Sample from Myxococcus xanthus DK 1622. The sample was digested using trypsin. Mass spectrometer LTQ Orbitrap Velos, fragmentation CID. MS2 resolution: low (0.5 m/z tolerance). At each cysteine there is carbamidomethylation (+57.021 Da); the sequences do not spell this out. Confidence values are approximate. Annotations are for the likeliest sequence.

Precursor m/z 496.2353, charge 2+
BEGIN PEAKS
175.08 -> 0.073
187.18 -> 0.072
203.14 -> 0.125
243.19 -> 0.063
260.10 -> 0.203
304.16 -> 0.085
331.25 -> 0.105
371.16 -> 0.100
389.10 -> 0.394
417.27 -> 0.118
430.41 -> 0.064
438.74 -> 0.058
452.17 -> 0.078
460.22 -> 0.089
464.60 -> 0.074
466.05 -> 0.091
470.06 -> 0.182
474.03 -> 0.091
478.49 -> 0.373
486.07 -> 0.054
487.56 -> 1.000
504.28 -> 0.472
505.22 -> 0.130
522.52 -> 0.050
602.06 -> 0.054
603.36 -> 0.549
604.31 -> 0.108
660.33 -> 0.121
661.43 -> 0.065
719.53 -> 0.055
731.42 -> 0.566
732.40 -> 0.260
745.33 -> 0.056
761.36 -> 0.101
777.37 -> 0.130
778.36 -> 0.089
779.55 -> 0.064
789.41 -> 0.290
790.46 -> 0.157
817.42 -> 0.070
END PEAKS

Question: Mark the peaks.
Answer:
  203.14 b2
  260.10 b3
  304.16 y2
  371.16 b4-H2O
  389.10 b4
  417.27 y3
  438.74 y8^2
  460.22 a5
  487.56 p-H2O^2
  504.28 y4
  505.22 y4 isotope
  603.36 y5
  604.31 y5 isotope
  660.33 a7
  732.40 y6
  789.41 y7
  790.46 y7 isotope
  817.42 b8

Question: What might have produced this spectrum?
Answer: DSGEVSLER
ID confidence: very high, 99%

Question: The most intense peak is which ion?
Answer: Identity of m/z 487.56: p-H2O^2 - the whole peptide after loss of water.